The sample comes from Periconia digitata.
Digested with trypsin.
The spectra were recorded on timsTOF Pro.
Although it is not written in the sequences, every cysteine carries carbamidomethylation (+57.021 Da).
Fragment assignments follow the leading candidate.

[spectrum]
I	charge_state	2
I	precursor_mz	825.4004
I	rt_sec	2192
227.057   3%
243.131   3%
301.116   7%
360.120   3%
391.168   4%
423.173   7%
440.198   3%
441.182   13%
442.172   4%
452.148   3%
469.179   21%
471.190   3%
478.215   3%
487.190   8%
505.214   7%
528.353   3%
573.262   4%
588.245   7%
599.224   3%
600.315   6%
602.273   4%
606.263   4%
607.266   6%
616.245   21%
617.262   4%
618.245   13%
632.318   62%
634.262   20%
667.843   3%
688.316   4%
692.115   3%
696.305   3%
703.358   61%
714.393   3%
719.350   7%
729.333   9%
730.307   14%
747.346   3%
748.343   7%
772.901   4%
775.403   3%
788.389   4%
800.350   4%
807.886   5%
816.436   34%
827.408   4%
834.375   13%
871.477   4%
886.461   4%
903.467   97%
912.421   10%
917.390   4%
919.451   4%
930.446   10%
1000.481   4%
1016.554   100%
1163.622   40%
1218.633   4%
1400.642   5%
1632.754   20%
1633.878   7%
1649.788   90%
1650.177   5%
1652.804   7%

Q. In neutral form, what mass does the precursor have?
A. That works out to 1648.786 Da: (m/z − 1.00728) × 2.

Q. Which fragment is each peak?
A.
* 301.116 = b3
* 469.179 = b4-H2O
* 487.190 = b4
* 505.214 = internal NGWF
* 606.263 = a5
* 616.245 = b5-H2O
* 632.318 = y6
* 634.262 = b5
* 703.358 = y7
* 719.350 = a6
* 729.333 = b6-H2O
* 730.307 = b6-NH3
* 747.346 = b6
* 816.436 = y8
* 834.375 = b7
* 886.461 = y9-NH3
* 903.467 = y9
* 930.446 = b8-NH3
* 1000.481 = b9-H2O
* 1016.554 = y10
* 1163.622 = y11

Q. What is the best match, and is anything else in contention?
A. {"ENGWFLSIAPTDTAK": "99%"}

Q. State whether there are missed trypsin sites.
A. No missed sites.

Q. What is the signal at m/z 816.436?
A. The peak at m/z 816.436 belongs to y8, i.e. the last 8 residues (IAPTDTAK), charge 1+.

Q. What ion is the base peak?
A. The ion at m/z 1016.554 is y10, corresponding to the last 10 residues (LSIAPTDTAK), charge 1+.

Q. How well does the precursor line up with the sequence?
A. That is an error of -14.2 ppm, since the calculated m/z is 825.4121.